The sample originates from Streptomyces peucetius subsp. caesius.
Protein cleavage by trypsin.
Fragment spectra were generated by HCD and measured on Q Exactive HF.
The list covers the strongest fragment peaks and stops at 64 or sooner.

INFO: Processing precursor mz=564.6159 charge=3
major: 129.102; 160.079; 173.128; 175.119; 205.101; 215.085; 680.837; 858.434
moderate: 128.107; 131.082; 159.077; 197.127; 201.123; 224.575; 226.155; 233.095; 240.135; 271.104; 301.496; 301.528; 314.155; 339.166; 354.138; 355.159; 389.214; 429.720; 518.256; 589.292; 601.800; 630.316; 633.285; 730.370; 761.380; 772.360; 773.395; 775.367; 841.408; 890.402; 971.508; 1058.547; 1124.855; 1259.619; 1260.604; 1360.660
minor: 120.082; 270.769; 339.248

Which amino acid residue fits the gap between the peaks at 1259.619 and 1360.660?
Here the gap is 101.041, a match for threonine (T) with its residue mass of 101.048.

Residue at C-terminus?
Arginine, written R.

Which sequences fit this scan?
MTVTGGSSLPKDEVDR, probability 99%

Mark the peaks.
131.08 is internal-TG-CO | 159.08 is internal-TG | 173.13 is internal-TV-CO | 175.12 is y1 | 201.12 is internal-TV | 205.10 is a2 | 215.09 is b2-H2O | 226.16 is internal-PK | 233.10 is b2 | 314.16 is b3-H2O | 389.21 is y3 | 429.72 is y7^2+ | 518.26 is y4 | 601.80 is y11^2+ | 630.32 is y12^2+ | 633.29 is y5 | 680.84 is y13^2+ | 730.37 is y14^2+ | 761.38 is y6 | 841.41 is y7-NH3 | 858.43 is y7 | 971.51 is y8 | 1058.55 is y9 | 1259.62 is y12 | 1360.66 is y13

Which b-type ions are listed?
b2.